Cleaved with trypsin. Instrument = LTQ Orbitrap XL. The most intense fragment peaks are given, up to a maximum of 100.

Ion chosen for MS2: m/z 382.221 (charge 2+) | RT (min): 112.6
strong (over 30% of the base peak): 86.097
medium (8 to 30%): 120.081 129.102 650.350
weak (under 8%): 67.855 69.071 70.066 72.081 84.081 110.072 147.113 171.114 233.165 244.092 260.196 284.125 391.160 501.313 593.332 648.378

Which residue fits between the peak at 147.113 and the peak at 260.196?
Gap of 113.083 observed, consistent with residue mass 113.084 for leucine or isoleucine (L/I).

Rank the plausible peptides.
IGADFLK
Chance of being right: 90%

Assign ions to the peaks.
mz,ion
84.081,imm(K-17)
86.097,imm(L/I)
120.081,imm(F)
129.102,y(1)-18
147.113,y(1)
171.114,b(2)
244.092,GAD internal
260.196,y(2)
391.160,GADF internal
593.332,y(5)
650.350,y(6)

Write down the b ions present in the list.
b2.

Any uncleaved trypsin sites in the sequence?
None present.